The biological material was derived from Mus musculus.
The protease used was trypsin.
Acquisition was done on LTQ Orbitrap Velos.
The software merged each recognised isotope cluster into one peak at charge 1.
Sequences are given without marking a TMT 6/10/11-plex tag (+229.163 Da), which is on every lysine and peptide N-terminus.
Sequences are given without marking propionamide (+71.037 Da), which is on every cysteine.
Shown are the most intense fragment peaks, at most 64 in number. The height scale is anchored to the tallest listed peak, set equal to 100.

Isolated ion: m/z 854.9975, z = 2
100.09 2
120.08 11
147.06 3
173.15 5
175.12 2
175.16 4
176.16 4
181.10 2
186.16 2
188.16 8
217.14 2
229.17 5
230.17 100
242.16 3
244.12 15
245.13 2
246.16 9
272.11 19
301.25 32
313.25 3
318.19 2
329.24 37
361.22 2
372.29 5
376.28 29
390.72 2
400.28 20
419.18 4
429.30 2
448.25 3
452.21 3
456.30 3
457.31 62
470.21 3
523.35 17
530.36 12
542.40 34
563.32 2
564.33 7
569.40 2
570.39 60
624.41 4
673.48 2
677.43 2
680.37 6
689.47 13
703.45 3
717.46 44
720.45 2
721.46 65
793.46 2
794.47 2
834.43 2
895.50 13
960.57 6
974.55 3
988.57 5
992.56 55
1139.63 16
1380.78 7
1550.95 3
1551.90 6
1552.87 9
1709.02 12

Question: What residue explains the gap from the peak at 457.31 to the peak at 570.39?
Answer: Taking the difference yields 113.08, in agreement with leucine or isoleucine (L/I), residue mass 113.08.

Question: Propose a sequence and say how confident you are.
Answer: VAGIFPCPTFK (confidence 99%)

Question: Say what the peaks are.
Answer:
* 376.28 = y(1)
* 523.35 = y(2)
* 624.41 = y(3)
* 721.46 = y(4)
* 895.50 = y(5)
* 448.25 = y(5)++
* 992.56 = y(6)
* 1139.63 = y(7)
* 1380.78 = y(10)
* 329.24 = b(1)
* 400.28 = b(2)
* 457.31 = b(3)
* 570.39 = b(4)
* 717.46 = b(5)
* 988.57 = b(7)
* 703.45 = y(4)-H2O
* 974.55 = y(6)-H2O
* 301.25 = a(1)
* 372.29 = a(2)
* 542.40 = a(4)
* 689.47 = a(5)
* 960.57 = a(7)
* 1709.02 = precursor
* 217.14 = int FP-CO
* 242.16 = int AGI
* 244.12 = int PC-CO
* 245.13 = int FP
* 272.11 = int PC
* 318.19 = int GIF
* 419.18 = int FPC
* 470.21 = int PCPT
* 120.08 = Imm-F
* 230.17 = tag ion